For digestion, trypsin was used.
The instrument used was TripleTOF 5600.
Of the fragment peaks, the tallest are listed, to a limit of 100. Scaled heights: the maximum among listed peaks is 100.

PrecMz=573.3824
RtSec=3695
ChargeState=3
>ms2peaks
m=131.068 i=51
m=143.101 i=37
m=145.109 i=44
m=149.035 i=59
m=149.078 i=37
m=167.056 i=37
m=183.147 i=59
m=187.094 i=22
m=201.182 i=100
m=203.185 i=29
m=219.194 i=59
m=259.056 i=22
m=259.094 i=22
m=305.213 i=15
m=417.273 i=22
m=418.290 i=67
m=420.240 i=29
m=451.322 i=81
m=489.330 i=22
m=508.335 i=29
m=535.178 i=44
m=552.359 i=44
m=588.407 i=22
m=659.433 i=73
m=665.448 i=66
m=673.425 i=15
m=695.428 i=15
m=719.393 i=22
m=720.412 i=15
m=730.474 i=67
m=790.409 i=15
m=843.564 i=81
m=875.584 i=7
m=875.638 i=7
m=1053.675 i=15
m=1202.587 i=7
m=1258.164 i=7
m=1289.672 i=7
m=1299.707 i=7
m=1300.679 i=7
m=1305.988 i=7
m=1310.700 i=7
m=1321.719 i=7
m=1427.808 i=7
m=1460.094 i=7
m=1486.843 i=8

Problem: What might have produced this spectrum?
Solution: {"(itraq8)-LLGAALPLLTK(itraq8)": "99%"}

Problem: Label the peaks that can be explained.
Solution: intact tag 305.213; b1 418.290; y1 451.322; y2 552.359; b3 588.407; b4 659.433; y3 665.448; b5 730.474; b6 843.564; y5 875.584

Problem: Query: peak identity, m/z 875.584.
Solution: That's y5 at m/z 875.584, in other words the last 5 residues (PLLTK), charge 1+.